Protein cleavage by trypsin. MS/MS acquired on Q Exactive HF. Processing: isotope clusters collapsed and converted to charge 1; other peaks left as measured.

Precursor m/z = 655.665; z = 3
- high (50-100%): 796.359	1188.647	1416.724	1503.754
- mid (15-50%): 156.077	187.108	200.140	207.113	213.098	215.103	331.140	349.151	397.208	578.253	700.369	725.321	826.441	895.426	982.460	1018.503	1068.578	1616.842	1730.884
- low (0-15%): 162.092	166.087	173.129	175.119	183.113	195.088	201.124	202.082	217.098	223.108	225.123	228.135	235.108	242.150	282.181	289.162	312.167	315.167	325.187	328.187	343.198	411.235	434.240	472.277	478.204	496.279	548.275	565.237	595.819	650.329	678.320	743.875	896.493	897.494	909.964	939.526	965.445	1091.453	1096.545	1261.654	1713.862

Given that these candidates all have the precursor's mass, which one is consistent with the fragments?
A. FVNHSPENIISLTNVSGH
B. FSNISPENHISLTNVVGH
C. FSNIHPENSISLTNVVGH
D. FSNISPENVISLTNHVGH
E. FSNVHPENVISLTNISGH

Answer: B
Matching the b and y ions to the spectrum gives 2 for A, 13 for B, 11 for C, 10 for D and 7 for E.

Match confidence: 99%
Annotated peaks:
1503.754	y14
1416.724	y13
213.098	y2
156.077	y1
826.441	y8
207.113	a2
349.151	b3
1616.842	y15
200.140	internal-NI-CO
1730.884	y16
331.140	b3-H2O
235.108	b2
312.167	y3
315.167	internal-SNI
202.082	internal-SN
228.135	internal-NI
678.320	internal-PENHIS
201.124	internal-IS
939.526	y9
195.088	y2-H2O
1713.862	y16-NH3
217.098	b2-H2O
478.204	internal-PENH
743.875	y14-NH3^2
173.129	internal-IS-CO
595.819	y11^2
411.235	y4
183.113	internal-IS-H2O